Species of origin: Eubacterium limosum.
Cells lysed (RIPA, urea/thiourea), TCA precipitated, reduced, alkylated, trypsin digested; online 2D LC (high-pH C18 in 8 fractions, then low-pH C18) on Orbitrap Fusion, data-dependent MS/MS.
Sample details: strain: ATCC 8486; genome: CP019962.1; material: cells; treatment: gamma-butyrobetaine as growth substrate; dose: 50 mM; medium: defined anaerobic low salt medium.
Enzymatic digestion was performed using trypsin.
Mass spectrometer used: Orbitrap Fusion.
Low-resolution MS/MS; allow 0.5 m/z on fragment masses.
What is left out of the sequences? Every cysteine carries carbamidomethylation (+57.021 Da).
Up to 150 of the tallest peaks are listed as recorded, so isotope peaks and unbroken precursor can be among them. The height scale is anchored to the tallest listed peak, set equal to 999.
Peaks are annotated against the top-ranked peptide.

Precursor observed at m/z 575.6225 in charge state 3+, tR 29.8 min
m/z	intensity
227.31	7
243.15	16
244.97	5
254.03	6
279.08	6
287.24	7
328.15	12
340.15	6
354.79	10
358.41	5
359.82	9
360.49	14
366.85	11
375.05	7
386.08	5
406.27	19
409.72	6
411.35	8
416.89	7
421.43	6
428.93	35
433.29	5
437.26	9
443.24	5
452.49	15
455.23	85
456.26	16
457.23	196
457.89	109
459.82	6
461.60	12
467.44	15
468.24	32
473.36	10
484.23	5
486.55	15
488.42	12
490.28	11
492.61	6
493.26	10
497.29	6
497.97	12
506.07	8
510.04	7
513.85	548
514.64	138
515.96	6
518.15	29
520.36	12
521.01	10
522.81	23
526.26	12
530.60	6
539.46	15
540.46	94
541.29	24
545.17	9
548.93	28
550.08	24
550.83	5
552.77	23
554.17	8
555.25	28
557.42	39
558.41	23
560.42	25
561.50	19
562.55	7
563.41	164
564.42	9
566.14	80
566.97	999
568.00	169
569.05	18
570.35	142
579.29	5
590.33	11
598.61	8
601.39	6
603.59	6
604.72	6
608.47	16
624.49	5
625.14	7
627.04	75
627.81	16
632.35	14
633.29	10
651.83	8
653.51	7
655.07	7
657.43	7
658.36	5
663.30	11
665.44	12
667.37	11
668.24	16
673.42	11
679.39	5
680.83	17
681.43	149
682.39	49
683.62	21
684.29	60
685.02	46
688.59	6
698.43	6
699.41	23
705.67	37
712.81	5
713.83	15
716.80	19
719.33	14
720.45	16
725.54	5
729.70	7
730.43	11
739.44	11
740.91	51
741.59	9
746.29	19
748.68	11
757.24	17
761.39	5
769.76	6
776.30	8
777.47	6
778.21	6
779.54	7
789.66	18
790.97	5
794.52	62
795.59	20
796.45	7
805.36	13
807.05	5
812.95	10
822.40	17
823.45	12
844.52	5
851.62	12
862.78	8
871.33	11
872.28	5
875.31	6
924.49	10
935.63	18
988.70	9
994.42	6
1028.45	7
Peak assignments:
428.93 y8²⁺
455.23 b4-H2O
456.26 b4-H2O M+1
457.23 y9²⁺
513.85 y10²⁺
570.35 y11²⁺
627.04 y12²⁺
681.43 b6-H2O
682.39 b6-H2O M+1
684.29 y13²⁺
699.41 b6
740.91 y14²⁺
794.52 b7-H2O
795.59 b7-H2O M+1
Leading candidate: EDLDLILGHPMAGSEK [0.99]
Modified residues: none
Calculated monoisotopic mass: 1723.8451 Da
Mass error: +0.3 ppm
Cleavages seen: 7 of 15
Precursor neutral mass: 1723.846 Da